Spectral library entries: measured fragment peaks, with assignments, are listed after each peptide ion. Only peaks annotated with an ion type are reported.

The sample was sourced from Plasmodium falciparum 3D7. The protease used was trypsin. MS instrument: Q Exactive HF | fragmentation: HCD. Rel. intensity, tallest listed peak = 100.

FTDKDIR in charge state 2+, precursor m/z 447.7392
74.061 8 imm T
84.082 34 imm K-NH3
86.097 29 imm L/I
101.108 6 imm K
120.082 100 imm F
175.120 28 y1
221.129 25 a2
231.112 5 b2-H2O
288.204 98 y2
323.682 4 y5(2+)
374.202 11 y6(2+)
403.230 9 y3
531.320 13 y4
607.262 5 b5
646.355 21 y5
747.389 15 y6
Probability correct: 99%

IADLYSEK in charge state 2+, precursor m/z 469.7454
84.045 2 imm E-H2O
84.081 13 imm K-NH3
86.097 100 imm L/I
88.040 6 imm D
102.055 2 imm E
129.102 13 y1-H2O
130.087 6 y1-NH3
136.076 9 imm Y
147.113 10 y1
157.134 12 a2
185.128 5 b2
258.144 3 y2-H2O
276.157 2 y2
300.155 5 b3
363.188 9 y3
526.253 4 y4
639.335 4 y5
754.360 4 y6
825.394 6 y7
Probability correct: 99%

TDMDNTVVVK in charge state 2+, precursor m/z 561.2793
84.081 52 imm K-NH3
87.056 13 imm N
88.040 12 imm D
104.053 97 imm M
129.102 65 y1-H2O
130.086 38 y1-NH3
147.113 74 y1
189.087 81 a2
199.071 16 b2-H2O
217.082 100 b2
246.181 43 y2
313.114 17 int DNT-H2O
315.166 14 int NTV
331.125 21 int DNT
345.250 45 y3
430.194 27 int DNTV
462.166 12 int MDNT
545.361 13 y5
659.409 28 y6
774.438 56 y7
905.483 35 y8
1020.503 12 y9
Probability correct: 99%